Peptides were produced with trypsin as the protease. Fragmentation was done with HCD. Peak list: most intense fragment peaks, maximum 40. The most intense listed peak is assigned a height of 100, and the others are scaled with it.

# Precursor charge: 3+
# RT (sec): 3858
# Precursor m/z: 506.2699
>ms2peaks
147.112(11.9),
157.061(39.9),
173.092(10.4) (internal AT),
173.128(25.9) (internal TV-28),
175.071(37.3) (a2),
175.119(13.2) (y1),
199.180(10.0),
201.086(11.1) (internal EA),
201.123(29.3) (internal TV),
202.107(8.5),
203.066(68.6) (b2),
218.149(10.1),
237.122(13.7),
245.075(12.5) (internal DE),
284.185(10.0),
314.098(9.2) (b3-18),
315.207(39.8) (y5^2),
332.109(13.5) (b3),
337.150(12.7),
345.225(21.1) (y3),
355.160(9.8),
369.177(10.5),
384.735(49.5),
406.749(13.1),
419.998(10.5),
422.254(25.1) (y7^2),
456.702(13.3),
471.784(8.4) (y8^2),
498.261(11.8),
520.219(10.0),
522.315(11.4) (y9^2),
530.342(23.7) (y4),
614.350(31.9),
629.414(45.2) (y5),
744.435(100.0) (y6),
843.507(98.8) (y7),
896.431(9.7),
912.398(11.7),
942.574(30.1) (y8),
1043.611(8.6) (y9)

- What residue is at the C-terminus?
  Arginine [R].

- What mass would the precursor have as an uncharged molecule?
  Computed: 1515.788 Da. Method: (m/z − 1.00728) × 3.

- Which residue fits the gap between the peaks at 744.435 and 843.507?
  gap=99.072; residue=valine (V); residue mass=99.068

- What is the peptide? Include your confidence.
  1) SDEAATVVDVK[Carbamidomethyl]AVR (confidence 0.90)